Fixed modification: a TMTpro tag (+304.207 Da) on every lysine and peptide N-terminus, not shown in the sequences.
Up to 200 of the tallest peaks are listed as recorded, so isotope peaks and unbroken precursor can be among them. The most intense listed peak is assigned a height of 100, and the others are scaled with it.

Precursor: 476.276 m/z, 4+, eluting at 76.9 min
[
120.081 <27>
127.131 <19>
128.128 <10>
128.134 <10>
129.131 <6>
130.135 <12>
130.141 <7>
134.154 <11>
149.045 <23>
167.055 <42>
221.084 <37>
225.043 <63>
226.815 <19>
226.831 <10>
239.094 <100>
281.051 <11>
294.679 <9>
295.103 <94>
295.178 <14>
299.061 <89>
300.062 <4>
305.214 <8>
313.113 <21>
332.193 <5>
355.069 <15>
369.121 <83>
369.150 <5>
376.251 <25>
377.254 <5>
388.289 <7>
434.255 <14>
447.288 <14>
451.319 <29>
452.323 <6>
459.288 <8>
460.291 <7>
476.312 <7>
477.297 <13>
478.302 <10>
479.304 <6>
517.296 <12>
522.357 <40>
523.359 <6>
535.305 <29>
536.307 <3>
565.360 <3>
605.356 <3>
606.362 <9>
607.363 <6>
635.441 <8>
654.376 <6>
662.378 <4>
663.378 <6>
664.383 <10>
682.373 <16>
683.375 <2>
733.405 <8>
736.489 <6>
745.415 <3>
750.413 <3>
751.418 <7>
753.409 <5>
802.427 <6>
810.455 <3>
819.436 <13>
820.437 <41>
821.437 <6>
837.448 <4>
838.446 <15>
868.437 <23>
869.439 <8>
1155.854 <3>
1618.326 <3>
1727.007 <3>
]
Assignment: ETFADIGQTLAK
Reliability: 0.99
Modified residues: only the fixed ones | Elemental formula: C73[13C]14H142N16[15N]4O26 | Matched intensity: 26% | Observed mass: 1901.075 Da | Order not fixed by the main ion series: I6-Q8
Assignments: F immonium 120.081, reporter ion 127.131, reporter ion 128.128, reporter ion 128.134, reporter ion 129.131, reporter ion 130.135, reporter ion 130.141, reporter ion 134.154, intact tag 305.214, b1 434.255, y1 451.319, y1 isotope 452.323, b2-H2O 517.296, y2 522.357, y2 isotope 523.359, b2 535.305, b2 isotope 536.307, y3 635.441, a3 654.376, b3 682.373, b3 isotope 683.375, y4 736.489, b4 753.409, b5 868.437, b5 isotope 869.439

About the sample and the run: Peptides were generated by digestion with trypsin. Instrument | Orbitrap Fusion Lumos.